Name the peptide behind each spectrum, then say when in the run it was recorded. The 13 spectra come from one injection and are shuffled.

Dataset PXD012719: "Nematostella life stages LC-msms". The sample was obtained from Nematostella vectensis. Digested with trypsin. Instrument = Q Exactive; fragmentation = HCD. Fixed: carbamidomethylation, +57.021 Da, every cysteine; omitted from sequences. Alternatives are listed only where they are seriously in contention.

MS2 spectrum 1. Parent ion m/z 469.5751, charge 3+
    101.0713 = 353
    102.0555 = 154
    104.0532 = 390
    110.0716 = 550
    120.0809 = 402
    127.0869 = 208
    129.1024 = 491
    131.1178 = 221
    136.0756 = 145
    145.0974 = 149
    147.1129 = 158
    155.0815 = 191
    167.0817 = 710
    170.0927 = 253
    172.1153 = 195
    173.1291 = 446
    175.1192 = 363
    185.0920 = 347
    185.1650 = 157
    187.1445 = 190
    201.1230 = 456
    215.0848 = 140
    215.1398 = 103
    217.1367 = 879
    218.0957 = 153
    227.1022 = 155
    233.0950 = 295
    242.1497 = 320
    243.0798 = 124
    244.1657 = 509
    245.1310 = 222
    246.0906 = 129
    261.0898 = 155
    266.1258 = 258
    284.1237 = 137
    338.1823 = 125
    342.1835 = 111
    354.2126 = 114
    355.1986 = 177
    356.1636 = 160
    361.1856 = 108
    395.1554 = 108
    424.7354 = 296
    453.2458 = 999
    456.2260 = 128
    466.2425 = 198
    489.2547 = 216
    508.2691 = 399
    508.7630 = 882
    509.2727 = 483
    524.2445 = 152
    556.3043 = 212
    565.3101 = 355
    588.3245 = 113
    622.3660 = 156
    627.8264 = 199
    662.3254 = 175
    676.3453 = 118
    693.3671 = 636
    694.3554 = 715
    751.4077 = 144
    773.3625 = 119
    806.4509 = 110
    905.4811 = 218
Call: EMLQGPELHQPK
Conf.: 99%
What each peak is:
  101.0713 Imm-Q
  102.0555 a(1)
  104.0532 Imm-M
  110.0716 Imm-H
  129.1024 y(1)-H2O
  147.1129 y(1)
  233.0950 a(2)
  243.0798 b(2)-H2O
  244.1657 y(2)
  261.0898 b(2)
  284.1237 internal-GPE
  354.2126 y(3)-H2O
  355.1986 y(3)-NH3
  356.1636 b(3)-H2O
  424.7354 y(7)^2+
  453.2458 y(8)^2+
  508.2691 y(9)-H2O^2+
  508.7630 y(9)-NH3^2+
  565.3101 y(10)-NH3^2+
  622.3660 y(5)
  751.4077 y(6)
  905.4811 y(8)
Eluted at 53.7 min

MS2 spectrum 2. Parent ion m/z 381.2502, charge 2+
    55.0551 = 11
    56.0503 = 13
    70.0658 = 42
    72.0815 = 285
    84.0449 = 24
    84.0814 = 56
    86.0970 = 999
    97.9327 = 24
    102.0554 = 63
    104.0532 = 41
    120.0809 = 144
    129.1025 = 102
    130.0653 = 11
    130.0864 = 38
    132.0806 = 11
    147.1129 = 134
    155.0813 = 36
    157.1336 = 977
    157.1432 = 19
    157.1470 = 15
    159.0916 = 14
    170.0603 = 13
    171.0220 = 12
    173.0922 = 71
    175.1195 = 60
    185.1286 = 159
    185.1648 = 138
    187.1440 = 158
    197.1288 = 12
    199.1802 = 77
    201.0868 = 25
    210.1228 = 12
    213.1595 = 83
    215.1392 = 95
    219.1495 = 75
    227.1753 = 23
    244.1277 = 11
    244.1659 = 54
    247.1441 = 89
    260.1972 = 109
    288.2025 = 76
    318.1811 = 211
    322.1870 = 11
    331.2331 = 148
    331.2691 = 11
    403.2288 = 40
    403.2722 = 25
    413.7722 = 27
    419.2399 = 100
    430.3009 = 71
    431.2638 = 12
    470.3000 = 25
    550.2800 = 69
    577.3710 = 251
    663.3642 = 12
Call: AIFVALK
Conf.: 99%
What each peak is:
  72.0815 Imm-V
  84.0814 Imm-K-NH3
  86.0970 Imm-L/I
  120.0809 Imm-F
  129.1025 y(1)-H2O
  130.0864 y(1)-NH3
  147.1129 y(1)
  157.1336 a(2)
  185.1286 b(2)
  219.1495 internal-FV-CO
  247.1441 internal-FV
  260.1972 y(2)
  318.1811 internal-FVA
  331.2331 y(3)
  403.2722 a(4)
  430.3009 y(4)
  431.2638 b(4)
  577.3710 y(5)
Eluted at 72.6 min

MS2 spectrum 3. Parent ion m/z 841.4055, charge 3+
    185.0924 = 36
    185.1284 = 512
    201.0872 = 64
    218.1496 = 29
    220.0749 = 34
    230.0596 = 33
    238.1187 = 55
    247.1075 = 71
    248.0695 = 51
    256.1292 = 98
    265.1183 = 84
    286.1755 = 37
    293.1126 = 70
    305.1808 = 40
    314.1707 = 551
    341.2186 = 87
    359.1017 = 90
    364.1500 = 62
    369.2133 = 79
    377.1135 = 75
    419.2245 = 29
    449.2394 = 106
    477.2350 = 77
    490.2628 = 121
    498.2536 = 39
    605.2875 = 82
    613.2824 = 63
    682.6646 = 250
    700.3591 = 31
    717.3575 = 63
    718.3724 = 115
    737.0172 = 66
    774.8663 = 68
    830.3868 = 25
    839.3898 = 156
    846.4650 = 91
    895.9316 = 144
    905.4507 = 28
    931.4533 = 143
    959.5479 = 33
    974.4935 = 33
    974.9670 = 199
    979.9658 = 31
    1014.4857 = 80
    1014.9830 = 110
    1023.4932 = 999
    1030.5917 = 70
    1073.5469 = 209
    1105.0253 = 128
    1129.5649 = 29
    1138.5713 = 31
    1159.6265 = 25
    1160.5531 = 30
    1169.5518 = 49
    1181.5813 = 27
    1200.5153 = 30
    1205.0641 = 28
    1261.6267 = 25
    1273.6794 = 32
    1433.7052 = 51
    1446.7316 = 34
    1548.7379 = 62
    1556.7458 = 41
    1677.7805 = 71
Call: LAEYPSAIEDCNEALKLDANSAK
Conf.: 99%
What each peak is:
  185.0924 internal-PS
  185.1284 b(2)
  201.0872 internal-AE
  218.1496 y(2)
  238.1187 internal-PSA-H2O
  256.1292 internal-PSA
  265.1183 internal-EY-CO
  286.1755 a(3)
  293.1126 internal-EY
  305.1808 y(3)
  314.1707 b(3)
  364.1500 internal-AEY
  369.2133 internal-PSAI
  419.2245 y(4)
  449.2394 a(4)
  477.2350 b(4)
  490.2628 y(5)
  498.2536 internal-PSAIE
  605.2875 y(6)
  613.2824 internal-PSAIED
  700.3591 y(7)-H2O
  717.3575 y(13)^2+
  718.3724 y(7)
  737.0172 y(20)^3+
  774.8663 y(14)^2+
  830.3868 y(15)-H2O^2+
  839.3898 y(15)^2+
  846.4650 y(8)
  895.9316 y(16)^2+
  931.4533 y(17)^2+
  959.5479 y(9)
  974.4935 b(9)
  974.9670 y(18)^2+
  1014.4857 y(19)-H2O^2+
  1014.9830 y(19)-NH3^2+
  1023.4932 y(19)^2+
  1030.5917 y(10)
  1105.0253 y(20)^2+
  1159.6265 y(11)
  1160.5531 y(21)-H2O^2+
  1169.5518 y(21)^2+
  1205.0641 y(22)^2+
  1273.6794 y(12)
  1433.7052 y(13)
  1548.7379 y(14)
  1677.7805 y(15)
Eluted at 84.9 min

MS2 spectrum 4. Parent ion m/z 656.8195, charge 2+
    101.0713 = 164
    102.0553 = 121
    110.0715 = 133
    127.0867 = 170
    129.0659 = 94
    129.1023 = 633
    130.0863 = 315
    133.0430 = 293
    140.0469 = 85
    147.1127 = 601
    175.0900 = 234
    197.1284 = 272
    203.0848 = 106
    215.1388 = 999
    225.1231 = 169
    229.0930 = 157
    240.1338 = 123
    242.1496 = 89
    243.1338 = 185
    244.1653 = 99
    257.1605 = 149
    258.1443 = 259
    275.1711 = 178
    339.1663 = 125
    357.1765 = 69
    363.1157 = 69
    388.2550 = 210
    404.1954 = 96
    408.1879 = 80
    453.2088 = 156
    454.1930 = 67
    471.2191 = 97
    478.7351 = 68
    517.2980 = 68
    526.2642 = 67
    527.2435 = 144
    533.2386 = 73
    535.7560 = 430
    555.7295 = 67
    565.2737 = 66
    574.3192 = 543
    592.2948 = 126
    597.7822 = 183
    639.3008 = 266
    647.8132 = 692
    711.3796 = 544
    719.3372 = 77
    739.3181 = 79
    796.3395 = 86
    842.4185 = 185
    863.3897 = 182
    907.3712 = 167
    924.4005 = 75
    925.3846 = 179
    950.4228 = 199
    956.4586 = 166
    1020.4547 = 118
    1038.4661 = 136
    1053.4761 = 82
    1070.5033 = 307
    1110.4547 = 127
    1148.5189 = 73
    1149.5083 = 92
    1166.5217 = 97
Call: EINNMHGELQK
Conf.: 99%
What each peak is:
  101.0713 Imm-Q
  102.0553 a(1)
  110.0715 Imm-H
  129.1023 y(1)-H2O
  130.0863 y(1)-NH3
  147.1127 y(1)
  215.1388 a(2)
  225.1231 b(2)-H2O
  229.0930 internal-NN
  242.1496 internal-LQ
  243.1338 b(2)
  257.1605 y(2)-H2O
  258.1443 y(2)-NH3
  275.1711 y(2)
  339.1663 b(3)-H2O
  357.1765 b(3)
  388.2550 y(3)
  453.2088 b(4)-H2O
  454.1930 b(4)-NH3
  471.2191 b(4)
  478.7351 y(8)^2+
  517.2980 y(4)
  527.2435 y(9)-NH3^2+
  535.7560 y(9)^2+
  574.3192 y(5)
  592.2948 y(10)^2+
  647.8132 precursor-H2O^2+
  711.3796 y(6)
  739.3181 b(6)
  796.3395 b(7)
  842.4185 y(7)
  907.3712 b(8)-H2O
  925.3846 b(8)
  956.4586 y(8)
  1020.4547 b(9)-H2O
  1038.4661 b(9)
  1053.4761 y(9)-NH3
  1070.5033 y(9)
  1148.5189 b(10)-H2O
  1149.5083 b(10)-NH3
  1166.5217 b(10)
Eluted at 47.9 min

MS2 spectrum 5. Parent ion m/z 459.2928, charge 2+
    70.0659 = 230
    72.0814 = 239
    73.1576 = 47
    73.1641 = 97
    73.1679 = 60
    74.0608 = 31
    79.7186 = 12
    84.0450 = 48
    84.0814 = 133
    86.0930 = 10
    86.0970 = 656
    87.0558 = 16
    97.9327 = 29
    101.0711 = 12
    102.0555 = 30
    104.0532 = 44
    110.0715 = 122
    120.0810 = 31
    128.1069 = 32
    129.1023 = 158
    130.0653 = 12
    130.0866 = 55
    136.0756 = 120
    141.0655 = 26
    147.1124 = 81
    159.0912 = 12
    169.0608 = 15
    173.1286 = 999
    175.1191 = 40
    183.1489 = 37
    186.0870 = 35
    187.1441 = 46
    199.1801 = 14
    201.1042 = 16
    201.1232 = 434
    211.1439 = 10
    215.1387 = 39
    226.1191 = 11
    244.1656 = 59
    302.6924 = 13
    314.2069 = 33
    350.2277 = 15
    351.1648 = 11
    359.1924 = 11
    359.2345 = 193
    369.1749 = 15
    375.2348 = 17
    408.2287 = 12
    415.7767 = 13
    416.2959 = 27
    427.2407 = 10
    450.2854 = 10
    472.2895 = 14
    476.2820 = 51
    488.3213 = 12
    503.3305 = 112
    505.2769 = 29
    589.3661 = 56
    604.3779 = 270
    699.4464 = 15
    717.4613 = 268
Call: SILTSLRK
Conf.: 99%
What each peak is:
  74.0608 Imm-T
  84.0814 Imm-K-NH3
  86.0970 Imm-L/I
  129.1023 y(1)-H2O
  130.0866 y(1)-NH3
  147.1124 y(1)
  173.1286 a(2)
  187.1441 internal-LT-CO
  201.1232 b(2)
  215.1387 internal-LT
  302.6924 y(5)^2+
  314.2069 b(3)
  350.2277 y(6)-H2O^2+
  359.2345 y(6)^2+
  415.7767 y(7)^2+
  416.2959 y(3)
  450.2854 precursor-H2O^2+
  503.3305 y(4)
  604.3779 y(5)
  699.4464 y(6)-H2O
  717.4613 y(6)
Eluted at 52.6 min

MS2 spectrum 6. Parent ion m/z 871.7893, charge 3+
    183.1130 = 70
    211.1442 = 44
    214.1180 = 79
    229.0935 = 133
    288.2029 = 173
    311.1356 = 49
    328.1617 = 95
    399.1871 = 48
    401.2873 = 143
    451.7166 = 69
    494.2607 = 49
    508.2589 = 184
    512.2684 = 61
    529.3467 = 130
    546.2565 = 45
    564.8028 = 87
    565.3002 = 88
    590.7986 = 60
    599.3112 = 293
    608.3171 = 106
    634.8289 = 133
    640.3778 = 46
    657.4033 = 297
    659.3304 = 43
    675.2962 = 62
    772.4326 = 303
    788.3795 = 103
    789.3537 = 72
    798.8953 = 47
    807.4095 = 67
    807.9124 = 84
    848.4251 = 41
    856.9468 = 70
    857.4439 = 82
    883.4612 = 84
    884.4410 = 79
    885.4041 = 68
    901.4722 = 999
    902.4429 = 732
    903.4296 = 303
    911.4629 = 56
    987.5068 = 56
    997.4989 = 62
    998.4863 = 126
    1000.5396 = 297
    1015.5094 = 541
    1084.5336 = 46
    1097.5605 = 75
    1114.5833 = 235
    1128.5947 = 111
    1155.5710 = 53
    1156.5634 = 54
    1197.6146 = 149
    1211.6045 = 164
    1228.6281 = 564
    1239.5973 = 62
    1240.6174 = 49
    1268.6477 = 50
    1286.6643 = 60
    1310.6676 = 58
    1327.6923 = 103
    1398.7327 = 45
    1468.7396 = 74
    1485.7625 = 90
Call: IPATEFENLLSAVNNVEDQQLLR
Conf.: 99%
What each peak is:
  211.1442 b(2)
  214.1180 internal-VN
  229.0935 internal-NN
  288.2029 y(2)
  328.1617 internal-VNN
  399.1871 internal-PATE
  401.2873 y(3)
  494.2607 b(5)-H2O
  512.2684 b(5)
  529.3467 y(4)
  546.2565 internal-PATEF
  640.3778 y(5)-NH3
  657.4033 y(5)
  675.2962 internal-PATEFE
  772.4326 y(6)
  788.3795 b(7)
  883.4612 y(7)-H2O
  884.4410 y(7)-NH3
  885.4041 b(8)-NH3
  901.4722 y(7)
  997.4989 b(9)-H2O
  998.4863 b(9)-NH3
  1000.5396 y(8)
  1015.5094 b(9)
  1097.5605 y(9)-NH3
  1114.5833 y(9)
  1128.5947 b(10)
  1197.6146 b(11)-H2O
  1211.6045 y(10)-NH3
  1228.6281 y(10)
  1268.6477 b(12)-H2O
  1286.6643 b(12)
  1310.6676 y(11)-NH3
  1327.6923 y(11)
  1398.7327 y(12)
  1468.7396 y(13)-NH3
  1485.7625 y(13)
Eluted at 146.6 min

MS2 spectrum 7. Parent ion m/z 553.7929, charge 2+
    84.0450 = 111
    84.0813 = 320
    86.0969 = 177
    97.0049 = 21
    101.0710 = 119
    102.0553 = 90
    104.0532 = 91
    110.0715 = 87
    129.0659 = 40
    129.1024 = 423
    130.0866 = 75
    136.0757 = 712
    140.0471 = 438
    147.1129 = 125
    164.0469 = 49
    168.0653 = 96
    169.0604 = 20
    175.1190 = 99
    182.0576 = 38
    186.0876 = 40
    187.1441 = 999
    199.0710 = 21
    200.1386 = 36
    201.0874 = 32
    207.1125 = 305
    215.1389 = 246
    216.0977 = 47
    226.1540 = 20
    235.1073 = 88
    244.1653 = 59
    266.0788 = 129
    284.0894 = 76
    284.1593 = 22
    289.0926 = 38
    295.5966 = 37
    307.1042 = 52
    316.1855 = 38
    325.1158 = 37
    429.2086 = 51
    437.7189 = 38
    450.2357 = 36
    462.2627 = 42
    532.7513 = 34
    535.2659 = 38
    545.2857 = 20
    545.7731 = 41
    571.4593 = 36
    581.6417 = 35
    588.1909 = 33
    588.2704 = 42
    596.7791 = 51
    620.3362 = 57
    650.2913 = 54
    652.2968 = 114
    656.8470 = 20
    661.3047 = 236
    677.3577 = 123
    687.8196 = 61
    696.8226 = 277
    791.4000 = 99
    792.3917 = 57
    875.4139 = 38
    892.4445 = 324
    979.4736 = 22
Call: TITNGGTTSVR
Conf.: 99%
What each peak is:
  86.0969 Imm-L/I
  175.1190 y(1)
  187.1441 a(2)
  215.1389 b(2)
  216.0977 internal-GGT
  316.1855 b(3)
  437.7189 y(9)-H2O^2+
  462.2627 y(4)
  545.2857 precursor-NH3^2+
  620.3362 y(6)
  677.3577 y(7)
  791.4000 y(8)
  875.4139 y(9)-NH3
  892.4445 y(9)
Eluted at 46.8 min

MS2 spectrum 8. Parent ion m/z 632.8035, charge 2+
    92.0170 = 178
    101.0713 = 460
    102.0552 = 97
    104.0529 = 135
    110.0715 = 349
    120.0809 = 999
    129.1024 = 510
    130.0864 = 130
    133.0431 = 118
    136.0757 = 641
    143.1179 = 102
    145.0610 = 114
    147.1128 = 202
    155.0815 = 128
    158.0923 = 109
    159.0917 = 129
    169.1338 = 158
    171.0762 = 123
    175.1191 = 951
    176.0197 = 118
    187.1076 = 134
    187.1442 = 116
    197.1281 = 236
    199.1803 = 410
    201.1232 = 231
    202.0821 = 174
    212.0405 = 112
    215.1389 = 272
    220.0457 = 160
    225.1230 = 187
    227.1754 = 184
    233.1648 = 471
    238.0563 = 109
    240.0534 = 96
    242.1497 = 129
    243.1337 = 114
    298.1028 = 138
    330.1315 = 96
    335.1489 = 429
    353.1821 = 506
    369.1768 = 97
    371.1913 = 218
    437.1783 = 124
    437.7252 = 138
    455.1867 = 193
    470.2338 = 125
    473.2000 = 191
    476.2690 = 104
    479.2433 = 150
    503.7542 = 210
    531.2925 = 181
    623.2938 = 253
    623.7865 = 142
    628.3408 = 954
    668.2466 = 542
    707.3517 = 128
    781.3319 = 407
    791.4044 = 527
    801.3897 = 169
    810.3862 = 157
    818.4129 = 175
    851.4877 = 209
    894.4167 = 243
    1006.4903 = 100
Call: ELQLLSMDCR
Conf.: 99%
What each peak is:
  101.0713 Imm-Q
  102.0552 a(1)
  104.0529 Imm-M
  133.0431 Imm-C(cam)
  158.0923 y(1)-NH3
  175.1191 y(1)
  215.1389 a(2)
  225.1230 b(2)-H2O
  243.1337 b(2)
  335.1489 y(2)
  353.1821 b(3)-H2O
  371.1913 b(3)
  668.2466 y(5)
  781.3319 y(6)
  894.4167 y(7)
Eluted at 90.2 min

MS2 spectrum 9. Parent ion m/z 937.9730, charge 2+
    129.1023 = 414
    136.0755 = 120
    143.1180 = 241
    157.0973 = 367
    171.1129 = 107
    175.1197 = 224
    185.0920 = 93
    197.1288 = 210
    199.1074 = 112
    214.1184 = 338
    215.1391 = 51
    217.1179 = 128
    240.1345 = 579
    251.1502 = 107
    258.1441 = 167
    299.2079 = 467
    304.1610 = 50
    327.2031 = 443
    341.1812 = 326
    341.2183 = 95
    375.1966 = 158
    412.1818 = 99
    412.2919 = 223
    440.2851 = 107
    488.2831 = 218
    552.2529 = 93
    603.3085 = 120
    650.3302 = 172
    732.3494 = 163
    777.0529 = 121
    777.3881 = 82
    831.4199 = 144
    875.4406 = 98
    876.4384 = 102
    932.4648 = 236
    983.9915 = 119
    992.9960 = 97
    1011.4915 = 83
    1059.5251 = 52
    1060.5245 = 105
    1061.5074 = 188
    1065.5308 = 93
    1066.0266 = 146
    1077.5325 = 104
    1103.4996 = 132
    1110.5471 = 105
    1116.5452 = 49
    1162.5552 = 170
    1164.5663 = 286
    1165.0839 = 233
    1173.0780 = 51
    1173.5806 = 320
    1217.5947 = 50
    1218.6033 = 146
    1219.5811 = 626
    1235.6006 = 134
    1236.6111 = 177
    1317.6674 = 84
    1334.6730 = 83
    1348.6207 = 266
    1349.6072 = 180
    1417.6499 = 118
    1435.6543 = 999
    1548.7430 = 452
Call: GVGIISEGTETVEDIAER
Conf.: 99%
What each peak is:
  129.1023 a(2)
  143.1180 internal-GI-CO
  157.0973 b(2)
  171.1129 internal-GI
  175.1197 y(1)
  214.1184 b(3)
  299.2079 a(4)
  304.1610 y(2)
  327.2031 b(4)
  375.1966 y(3)
  412.2919 a(5)
  440.2851 b(5)
  488.2831 y(4)
  603.3085 y(5)
  732.3494 y(6)
  831.4199 y(7)
  932.4648 y(8)
  1061.5074 y(9)
  1162.5552 y(10)
  1219.5811 y(11)
  1348.6207 y(12)
  1417.6499 y(13)-H2O
  1435.6543 y(13)
  1548.7430 y(14)
Eluted at 108.8 min

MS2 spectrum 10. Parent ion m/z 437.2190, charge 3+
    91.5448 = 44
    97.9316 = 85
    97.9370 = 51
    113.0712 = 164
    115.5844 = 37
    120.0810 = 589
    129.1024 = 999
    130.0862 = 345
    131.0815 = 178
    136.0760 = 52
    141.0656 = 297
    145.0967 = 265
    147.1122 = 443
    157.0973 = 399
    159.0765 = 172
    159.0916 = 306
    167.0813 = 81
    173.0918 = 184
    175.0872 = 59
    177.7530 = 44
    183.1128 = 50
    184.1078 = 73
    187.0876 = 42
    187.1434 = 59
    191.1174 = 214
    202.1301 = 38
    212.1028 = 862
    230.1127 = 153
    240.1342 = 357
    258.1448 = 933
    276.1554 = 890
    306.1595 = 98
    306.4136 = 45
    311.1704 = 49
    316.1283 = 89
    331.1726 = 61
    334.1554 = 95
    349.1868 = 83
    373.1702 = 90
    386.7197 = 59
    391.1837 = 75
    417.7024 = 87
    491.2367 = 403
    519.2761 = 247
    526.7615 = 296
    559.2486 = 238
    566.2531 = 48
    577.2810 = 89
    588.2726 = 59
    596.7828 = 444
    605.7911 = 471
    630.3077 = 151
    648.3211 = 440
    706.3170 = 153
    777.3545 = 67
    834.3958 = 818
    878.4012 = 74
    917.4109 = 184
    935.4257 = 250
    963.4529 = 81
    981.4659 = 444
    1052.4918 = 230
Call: VGTAFWEKDEK
Conf.: 99%
What each peak is:
  120.0810 Imm-F
  129.1024 a(2)
  130.0862 y(1)-NH3
  131.0815 internal-GT-CO
  141.0656 internal-GT-H2O
  145.0967 internal-TA-CO
  147.1122 y(1)
  157.0973 b(2)
  159.0765 internal-GT
  159.0916 Imm-W
  173.0918 internal-TA
  187.0876 y(3)-H2O^2+
  212.1028 internal-GTA-H2O
  230.1127 internal-GTA
  240.1342 b(3)-H2O
  258.1448 b(3)
  276.1554 y(2)
  306.1595 internal-FW-CO
  311.1704 b(4)-H2O
  316.1283 internal-WE
  334.1554 internal-FW
  373.1702 y(3)-H2O
  391.1837 y(3)
  417.7024 y(6)^2+
  491.2367 y(7)^2+
  519.2761 y(4)
  526.7615 y(8)^2+
  559.2486 internal-WEKD
  577.2810 y(9)^2+
  596.7828 y(10)-H2O^2+
  605.7911 y(10)^2+
  630.3077 y(5)-H2O
  648.3211 y(5)
  834.3958 y(6)
  963.4529 y(7)-H2O
  981.4659 y(7)
  1052.4918 y(8)
Eluted at 56.2 min

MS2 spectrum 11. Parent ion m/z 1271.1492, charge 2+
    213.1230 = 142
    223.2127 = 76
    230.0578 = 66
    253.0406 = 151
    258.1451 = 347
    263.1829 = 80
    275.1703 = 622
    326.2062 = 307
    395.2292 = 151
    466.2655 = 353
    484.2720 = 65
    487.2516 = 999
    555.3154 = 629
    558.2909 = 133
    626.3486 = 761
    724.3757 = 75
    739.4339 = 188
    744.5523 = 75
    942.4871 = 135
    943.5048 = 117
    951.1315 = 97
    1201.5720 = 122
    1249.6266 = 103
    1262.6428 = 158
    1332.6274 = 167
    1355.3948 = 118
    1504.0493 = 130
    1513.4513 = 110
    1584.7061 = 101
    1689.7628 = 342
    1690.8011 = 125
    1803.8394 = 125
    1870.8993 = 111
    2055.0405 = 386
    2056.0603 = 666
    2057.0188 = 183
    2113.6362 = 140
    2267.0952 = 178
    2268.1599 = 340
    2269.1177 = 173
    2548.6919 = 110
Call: [Acetyl]-AVLSAAALLDELMGSDRDLAPDQK
Conf.: 99%
What each peak is:
  213.1230 b(2)
  258.1451 y(2)-NH3
  275.1703 y(2)
  326.2062 b(3)
  395.2292 b(4)-H2O
  466.2655 b(5)-H2O
  484.2720 b(5)
  487.2516 y(4)
  555.3154 b(6)
  558.2909 y(5)
  626.3486 b(7)
  739.4339 b(8)
  942.4871 y(8)
  1201.5720 y(11)
  1262.6428 precursor-NH3^2+
  1332.6274 y(12)
  1689.7628 y(15)
  1870.8993 b(18)
  2055.0405 b(20)
  2056.0603 b(20) isotope
  2267.0952 b(22)
Eluted at 171.0 min

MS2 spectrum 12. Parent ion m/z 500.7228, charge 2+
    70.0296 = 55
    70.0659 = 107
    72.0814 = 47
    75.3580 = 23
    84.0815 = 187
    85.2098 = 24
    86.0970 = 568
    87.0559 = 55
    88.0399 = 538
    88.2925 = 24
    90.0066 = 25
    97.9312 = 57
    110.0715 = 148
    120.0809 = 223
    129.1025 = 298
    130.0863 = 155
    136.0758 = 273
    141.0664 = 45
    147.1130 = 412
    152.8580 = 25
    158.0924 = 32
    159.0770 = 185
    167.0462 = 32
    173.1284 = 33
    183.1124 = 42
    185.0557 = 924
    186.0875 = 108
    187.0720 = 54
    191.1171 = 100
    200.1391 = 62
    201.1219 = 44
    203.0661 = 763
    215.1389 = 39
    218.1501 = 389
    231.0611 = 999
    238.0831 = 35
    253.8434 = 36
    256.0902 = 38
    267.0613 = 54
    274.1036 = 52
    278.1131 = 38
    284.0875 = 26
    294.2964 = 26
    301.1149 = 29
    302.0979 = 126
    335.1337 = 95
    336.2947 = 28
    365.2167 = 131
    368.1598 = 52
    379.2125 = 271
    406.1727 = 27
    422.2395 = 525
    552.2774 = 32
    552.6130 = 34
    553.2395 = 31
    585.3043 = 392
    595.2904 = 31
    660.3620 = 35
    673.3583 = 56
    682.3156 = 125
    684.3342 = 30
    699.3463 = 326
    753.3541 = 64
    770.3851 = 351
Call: DDANYGFAK
Conf.: 99%
What each peak is:
  84.0815 Imm-K-NH3
  87.0559 Imm-N
  88.0399 a(1)
  120.0809 Imm-F
  129.1025 y(1)-H2O
  130.0863 y(1)-NH3
  136.0758 Imm-Y
  147.1130 y(1)
  158.0924 internal-AN-CO
  159.0770 internal-DA-CO
  186.0875 internal-AN
  187.0720 internal-DA
  200.1391 y(2)-H2O
  201.1219 y(2)-NH3
  203.0661 a(2)
  218.1501 y(2)
  231.0611 b(2)
  274.1036 a(3)
  278.1131 internal-NY
  284.0875 b(3)-H2O
  301.1149 internal-DAN
  302.0979 b(3)
  335.1337 internal-NYG
  365.2167 y(3)
  368.1598 internal-YGF
  406.1727 internal-ANYG
  422.2395 y(4)
  585.3043 y(5)
  682.3156 y(6)-NH3
  699.3463 y(6)
  753.3541 y(7)-NH3
  770.3851 y(7)
Eluted at 56.2 min

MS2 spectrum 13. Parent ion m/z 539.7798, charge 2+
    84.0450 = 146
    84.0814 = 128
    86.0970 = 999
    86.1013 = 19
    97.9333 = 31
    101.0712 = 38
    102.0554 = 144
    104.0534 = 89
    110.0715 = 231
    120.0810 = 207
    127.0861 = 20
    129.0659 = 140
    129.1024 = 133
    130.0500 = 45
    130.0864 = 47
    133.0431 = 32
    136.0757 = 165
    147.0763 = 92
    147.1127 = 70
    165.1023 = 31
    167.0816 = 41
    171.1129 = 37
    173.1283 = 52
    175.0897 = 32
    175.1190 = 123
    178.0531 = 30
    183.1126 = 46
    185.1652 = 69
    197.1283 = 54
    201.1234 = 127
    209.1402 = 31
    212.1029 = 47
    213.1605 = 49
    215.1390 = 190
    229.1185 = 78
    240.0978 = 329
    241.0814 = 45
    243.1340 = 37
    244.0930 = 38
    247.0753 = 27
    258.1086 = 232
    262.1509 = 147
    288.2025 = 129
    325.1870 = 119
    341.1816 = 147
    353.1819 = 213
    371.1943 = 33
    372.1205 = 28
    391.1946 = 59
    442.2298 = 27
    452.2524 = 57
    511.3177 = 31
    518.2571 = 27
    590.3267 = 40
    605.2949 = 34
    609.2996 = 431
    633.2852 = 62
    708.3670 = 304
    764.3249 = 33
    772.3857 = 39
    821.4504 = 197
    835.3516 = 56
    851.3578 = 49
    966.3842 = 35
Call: EQIVAFESR
Conf.: 99%
What each peak is:
  84.0450 Imm-E-H2O
  86.0970 Imm-L/I
  101.0712 Imm-Q
  102.0554 a(1)
  120.0810 Imm-F
  171.1129 internal-VA
  175.1190 y(1)
  185.1652 internal-IV-CO
  213.1605 internal-IV
  240.0978 b(2)-H2O
  241.0814 b(2)-NH3
  258.1086 b(2)
  262.1509 y(2)
  353.1819 b(3)-H2O
  371.1943 b(3)
  391.1946 y(3)
  452.2524 b(4)-H2O
  609.2996 y(5)
  708.3670 y(6)
  821.4504 y(7)
Eluted at 65.2 min